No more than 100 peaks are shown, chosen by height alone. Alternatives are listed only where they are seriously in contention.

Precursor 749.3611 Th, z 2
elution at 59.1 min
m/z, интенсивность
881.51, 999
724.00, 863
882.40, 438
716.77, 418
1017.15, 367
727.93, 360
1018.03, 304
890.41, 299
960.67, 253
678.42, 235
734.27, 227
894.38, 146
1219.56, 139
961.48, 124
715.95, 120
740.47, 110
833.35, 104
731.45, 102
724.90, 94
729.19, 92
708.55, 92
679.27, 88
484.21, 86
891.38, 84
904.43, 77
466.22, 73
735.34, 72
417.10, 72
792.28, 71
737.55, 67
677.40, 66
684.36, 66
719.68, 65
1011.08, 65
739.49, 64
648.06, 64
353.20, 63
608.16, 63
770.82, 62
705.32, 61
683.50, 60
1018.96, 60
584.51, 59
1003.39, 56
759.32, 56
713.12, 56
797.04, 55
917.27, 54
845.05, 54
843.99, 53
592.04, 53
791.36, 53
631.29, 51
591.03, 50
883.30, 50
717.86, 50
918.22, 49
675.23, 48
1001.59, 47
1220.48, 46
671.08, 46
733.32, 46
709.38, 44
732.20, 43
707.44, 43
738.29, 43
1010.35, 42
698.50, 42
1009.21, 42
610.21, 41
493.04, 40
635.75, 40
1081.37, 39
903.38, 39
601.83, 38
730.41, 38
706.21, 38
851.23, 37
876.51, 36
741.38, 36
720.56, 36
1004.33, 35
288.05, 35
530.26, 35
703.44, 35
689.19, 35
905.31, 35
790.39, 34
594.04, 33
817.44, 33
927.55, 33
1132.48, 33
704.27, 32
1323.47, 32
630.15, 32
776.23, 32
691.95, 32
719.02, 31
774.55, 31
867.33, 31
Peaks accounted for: y2 = 288.05, y4 = 530.26, b5 = 608.16, y5 = 631.29, y6 = 734.27, y6 iso1 = 735.34, precursor-H2O++ = 740.47, y7 = 833.35, b8 = 867.33, y8 = 890.41, y8 iso1 = 891.38, b10 = 1081.37, y10 = 1132.48, y11 = 1219.56, y11 iso1 = 1220.48, b12 = 1323.47
Match: MFSNQGVCTLEIR (99%)
Molecular formula: C63H104N18O20S2
Calculated monoisotopic mass: 1496.7116 Da
Precursor mass error: -2.6 ppm
Matched intensity: 14%
Bonds covered: 10 of 12
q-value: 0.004
Measured neutral mass: 1496.708 Da
Stretches of unproven order: M1-F2, N4-Q5

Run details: The sample was digested using trypsin. Fragmentation | CID. Fragments were measured at unit resolution, so match them within 0.5 m/z.